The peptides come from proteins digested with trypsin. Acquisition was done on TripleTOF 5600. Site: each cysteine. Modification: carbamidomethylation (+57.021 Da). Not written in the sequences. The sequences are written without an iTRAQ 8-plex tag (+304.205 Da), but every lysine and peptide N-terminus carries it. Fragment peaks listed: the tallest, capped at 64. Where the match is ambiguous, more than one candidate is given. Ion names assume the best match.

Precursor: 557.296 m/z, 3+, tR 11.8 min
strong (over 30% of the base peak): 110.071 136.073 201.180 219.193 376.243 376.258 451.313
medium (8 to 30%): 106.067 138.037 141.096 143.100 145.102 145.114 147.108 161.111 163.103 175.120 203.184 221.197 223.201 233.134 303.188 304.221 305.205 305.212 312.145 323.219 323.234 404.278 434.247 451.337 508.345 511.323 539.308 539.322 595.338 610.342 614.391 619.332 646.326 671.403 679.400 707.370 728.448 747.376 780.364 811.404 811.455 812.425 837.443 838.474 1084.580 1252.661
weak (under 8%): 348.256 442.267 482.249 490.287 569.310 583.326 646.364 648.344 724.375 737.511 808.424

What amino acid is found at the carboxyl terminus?
Residue: lysine (K).

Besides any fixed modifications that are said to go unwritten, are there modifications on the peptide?
None to report.

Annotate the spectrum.
451.313 -> y1; 614.391 -> y2; 671.403 -> y3; 376.243 -> b1; 539.308 -> b2; 610.342 -> b3; 811.404 -> b5; 348.256 -> a1; 511.323 -> a2; 136.073 -> Imm-Y; 305.212 -> whole tag

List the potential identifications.
AYASNMGGYK
Certainty: secure, 98%
Next best: nothing close

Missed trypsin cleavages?
None present.

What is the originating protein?
Glucose-1-phosphate adenylyltransferase (Ahy_B07g088868, A0A444YFQ5), residues 158 to 167 (not unique: other genes encoding it, 1).

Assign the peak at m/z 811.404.
m/z 811.404 = b5; the first 5 residues (AYASN), charge 1+.